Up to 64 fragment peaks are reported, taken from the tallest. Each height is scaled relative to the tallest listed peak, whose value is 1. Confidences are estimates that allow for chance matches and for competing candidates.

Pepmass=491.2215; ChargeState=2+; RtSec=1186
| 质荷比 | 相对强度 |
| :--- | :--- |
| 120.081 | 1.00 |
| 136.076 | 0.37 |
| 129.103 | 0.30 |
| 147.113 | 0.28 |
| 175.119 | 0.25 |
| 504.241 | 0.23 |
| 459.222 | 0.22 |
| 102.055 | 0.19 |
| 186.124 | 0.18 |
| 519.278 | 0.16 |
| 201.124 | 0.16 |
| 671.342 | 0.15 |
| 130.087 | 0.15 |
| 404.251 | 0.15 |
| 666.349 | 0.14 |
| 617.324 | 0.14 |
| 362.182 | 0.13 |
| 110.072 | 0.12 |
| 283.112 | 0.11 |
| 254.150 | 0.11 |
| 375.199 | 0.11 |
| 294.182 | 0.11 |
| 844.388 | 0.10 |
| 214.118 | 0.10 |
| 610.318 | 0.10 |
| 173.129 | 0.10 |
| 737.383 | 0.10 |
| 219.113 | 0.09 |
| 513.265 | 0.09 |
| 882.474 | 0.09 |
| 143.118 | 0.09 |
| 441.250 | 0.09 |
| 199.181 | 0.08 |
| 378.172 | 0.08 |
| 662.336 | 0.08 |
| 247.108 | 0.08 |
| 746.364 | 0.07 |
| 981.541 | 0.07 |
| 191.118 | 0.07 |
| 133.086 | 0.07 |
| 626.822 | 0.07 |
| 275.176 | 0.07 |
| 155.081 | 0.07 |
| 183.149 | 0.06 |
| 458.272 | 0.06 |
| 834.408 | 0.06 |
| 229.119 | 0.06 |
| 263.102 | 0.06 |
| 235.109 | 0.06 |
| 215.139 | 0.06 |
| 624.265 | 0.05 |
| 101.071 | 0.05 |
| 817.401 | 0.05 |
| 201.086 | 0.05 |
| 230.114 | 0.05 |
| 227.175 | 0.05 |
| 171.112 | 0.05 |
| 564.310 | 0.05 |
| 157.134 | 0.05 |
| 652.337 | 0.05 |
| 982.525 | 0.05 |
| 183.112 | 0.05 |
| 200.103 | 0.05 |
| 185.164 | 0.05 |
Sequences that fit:
#1 M[+15.9949]YTEFFK (prob. 99%)
Modifications: oxidation on M1
Formula: C47H64N8O13S
Theoretical neutral mass: 980.4314 Da
Precursor error: -3.0 ppm
Explained intensity: 42%
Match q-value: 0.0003
Protein's organism: Vibrio cholerae
Assignments:
102.055 imm. E
120.081 imm. F
129.103 y1-H2O
130.087 y1-NH3
136.076 imm. Y
147.113 y1
247.108 b2-CH4SO
283.112 a2
294.182 y2
441.250 y3
459.222 prec-CH4SO++
624.265 b5-CH4SO
671.342 y5
834.408 y6
Apparently also in the isolation window: ILTQAEAEIEAER (3+), giving y1 175.119, b2 227.175, y3 375.199, y4 504.241, y5 617.324, y6 746.364, y7 817.401

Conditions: The sample was prepared from Vibrio cholerae O1 biovar El Tor str. N16961. Membrane fractions of Vibrio cholerae wild type, a glpG deletion mutant and an rssP insertion mutant were compared by label-free proteomics. The aim was to find proteins that need the rhomboid proteases GlpG or RssP for membrane localization. Experimental condition: strain: N16961; material: membrane fraction; fraction: gel band 10. Enzyme: trypsin. Recorded on Orbitrap Fusion Lumos.